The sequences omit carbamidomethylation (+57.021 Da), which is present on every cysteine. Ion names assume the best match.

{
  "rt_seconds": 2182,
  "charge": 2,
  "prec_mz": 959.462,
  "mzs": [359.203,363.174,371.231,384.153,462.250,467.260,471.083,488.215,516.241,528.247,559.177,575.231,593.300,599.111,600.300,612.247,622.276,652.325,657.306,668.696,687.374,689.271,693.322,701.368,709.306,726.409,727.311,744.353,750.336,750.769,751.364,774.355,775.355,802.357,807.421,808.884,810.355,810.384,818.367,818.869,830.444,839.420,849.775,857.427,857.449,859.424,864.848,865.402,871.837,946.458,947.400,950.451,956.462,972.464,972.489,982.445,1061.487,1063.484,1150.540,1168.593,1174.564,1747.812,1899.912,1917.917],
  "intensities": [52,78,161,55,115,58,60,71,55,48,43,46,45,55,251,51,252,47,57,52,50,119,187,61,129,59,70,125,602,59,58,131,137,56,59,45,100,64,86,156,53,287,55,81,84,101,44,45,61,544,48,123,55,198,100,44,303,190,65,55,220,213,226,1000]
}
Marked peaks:
m/z 1917.917: precursor
m/z 750.336: y7
m/z 946.458: y9
m/z 1061.487: y10
m/z 839.420: b9-H2O
m/z 622.276: y5
m/z 600.300: b6
m/z 1174.564: y11
m/z 1747.812: y17
m/z 972.464: b10
m/z 693.322: y6
m/z 371.231: b4
m/z 774.355: y15++
m/z 744.353: b8
m/z 950.451: precursor-H2O++
m/z 462.250: y4
m/z 857.427: b9
m/z 363.174: y3
m/z 467.260: b5-H2O
m/z 1168.593: b12
m/z 865.402: y17-H2O++
Putative peptide: AVISNDGSIDPVGACVGMR (high)
Modifications: only the fixed ones
Calculated mass: 1916.9084 Da
Bond coverage: 11 of 18
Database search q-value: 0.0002
Protein match: Transcription termination/antitermination protein NusA (nusA, A0A0H3C3M7)
Measured neutral mass: 1916.909 Da
Specificity: one end was not made by the enzyme
Order not shown by the fragments: A1-V2, I3-S4, N5-D6, G7-S8, P11-V12, G17-R19

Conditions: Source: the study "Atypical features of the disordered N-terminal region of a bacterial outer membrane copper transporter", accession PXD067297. Sample from Caulobacter vibrioides NA1000. Digestion was done with trypsin. Acquisition instrument: timsTOF Pro.